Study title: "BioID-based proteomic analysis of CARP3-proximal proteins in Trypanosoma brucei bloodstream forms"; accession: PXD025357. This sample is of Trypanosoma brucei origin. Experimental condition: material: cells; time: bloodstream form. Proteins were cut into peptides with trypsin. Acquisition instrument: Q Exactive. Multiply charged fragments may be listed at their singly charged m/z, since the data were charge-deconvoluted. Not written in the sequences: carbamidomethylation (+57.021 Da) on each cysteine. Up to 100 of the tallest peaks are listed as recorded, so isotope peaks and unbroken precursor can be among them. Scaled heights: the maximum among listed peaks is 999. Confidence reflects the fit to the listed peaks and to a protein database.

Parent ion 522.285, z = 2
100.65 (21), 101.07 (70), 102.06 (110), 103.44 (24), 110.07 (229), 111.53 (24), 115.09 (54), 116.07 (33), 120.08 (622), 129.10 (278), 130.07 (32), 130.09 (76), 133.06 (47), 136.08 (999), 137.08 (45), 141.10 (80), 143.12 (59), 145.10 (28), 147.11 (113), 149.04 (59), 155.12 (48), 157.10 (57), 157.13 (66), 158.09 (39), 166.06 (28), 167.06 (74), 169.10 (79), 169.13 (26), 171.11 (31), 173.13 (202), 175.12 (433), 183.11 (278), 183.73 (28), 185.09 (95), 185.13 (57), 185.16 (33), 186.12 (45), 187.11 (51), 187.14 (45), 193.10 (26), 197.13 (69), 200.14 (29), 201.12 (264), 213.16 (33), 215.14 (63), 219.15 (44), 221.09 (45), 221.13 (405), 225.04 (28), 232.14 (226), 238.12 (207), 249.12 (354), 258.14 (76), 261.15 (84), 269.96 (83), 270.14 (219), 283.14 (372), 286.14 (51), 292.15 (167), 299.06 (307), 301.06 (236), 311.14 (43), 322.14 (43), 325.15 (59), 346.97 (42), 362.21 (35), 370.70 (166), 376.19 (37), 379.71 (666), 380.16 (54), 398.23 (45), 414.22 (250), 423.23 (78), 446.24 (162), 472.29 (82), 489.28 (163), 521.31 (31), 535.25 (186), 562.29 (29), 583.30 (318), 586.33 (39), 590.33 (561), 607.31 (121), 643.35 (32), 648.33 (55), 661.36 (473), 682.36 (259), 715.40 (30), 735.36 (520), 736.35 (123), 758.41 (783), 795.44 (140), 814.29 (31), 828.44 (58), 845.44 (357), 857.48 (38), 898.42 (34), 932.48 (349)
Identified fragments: 120.08 [immonium F], 175.12 [y1], 221.13 [a2], 283.14 [y5-18^2], 249.12 [b2], 583.30 [y5], 682.36 [y6], 110.07 [immonium H], 292.15 [y5^2], 446.24 [y4], 795.44 [y7], 398.23 [y7^2], 158.09 [y1-17], 362.21 [b3]
Hits:
  TFIVHGVDR 0.98
Modifications: none
Formula: C47H74N14O13
Theoretical neutral mass: 1042.5560 Da
Matched intensity: 25%
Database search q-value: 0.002
Neutral mass: 1042.555 Da
Cleavage: one end was not made by the enzyme